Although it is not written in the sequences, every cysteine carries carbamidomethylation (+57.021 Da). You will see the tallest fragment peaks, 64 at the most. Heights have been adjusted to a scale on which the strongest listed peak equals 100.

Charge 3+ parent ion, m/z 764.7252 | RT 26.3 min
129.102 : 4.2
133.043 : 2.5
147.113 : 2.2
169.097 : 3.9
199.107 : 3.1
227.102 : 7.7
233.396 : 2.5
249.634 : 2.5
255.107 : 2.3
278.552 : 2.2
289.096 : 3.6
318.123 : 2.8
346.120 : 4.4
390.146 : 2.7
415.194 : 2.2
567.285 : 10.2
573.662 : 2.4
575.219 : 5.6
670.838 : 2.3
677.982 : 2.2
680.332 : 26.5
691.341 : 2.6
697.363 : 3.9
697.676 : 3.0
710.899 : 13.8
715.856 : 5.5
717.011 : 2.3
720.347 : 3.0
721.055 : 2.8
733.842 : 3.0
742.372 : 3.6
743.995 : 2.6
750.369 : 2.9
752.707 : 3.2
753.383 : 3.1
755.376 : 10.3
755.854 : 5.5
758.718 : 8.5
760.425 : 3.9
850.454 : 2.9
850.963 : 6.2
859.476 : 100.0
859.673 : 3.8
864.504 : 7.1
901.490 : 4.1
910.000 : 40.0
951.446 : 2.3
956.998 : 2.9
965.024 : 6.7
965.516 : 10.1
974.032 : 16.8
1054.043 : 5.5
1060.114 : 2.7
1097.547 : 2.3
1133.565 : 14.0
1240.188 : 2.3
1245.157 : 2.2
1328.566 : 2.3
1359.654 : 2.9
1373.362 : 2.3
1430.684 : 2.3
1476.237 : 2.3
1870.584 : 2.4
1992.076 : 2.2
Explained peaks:
m/z 864.504: y8
m/z 760.425: y14(2+)
m/z 859.476: y16(2+) +PT
m/z 910.000: y17(2+) +T
m/z 974.032: y18(2+) +Q
m/z 1054.043: y19(2+) +C
m/z 346.120: b4
m/z 575.219: b6 +QT
m/z 850.963: y16-NH3(2+)
m/z 901.490: y17-NH3(2+)
m/z 965.024: y18-H2O(2+)
m/z 965.516: y18-NH3(2+)
m/z 318.123: a4
m/z 758.718: parent-H2O(3+)
m/z 199.107: internal TP
m/z 289.096: internal CQ
m/z 390.146: internal CQT
m/z 133.043: imm. C(cam)
Best candidate: GGACQTPTVGNRQTPTLGIHAR
Certainty: 90%
PTMs: only the fixed ones
Molecular formula: C94H158N34O31S
Monoisotopic mass: 2291.1553 Da
Matched intensity: 54%

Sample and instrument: Experimental condition: run type: standard. The fragmentation method was HCD. Source: synthetic peptides.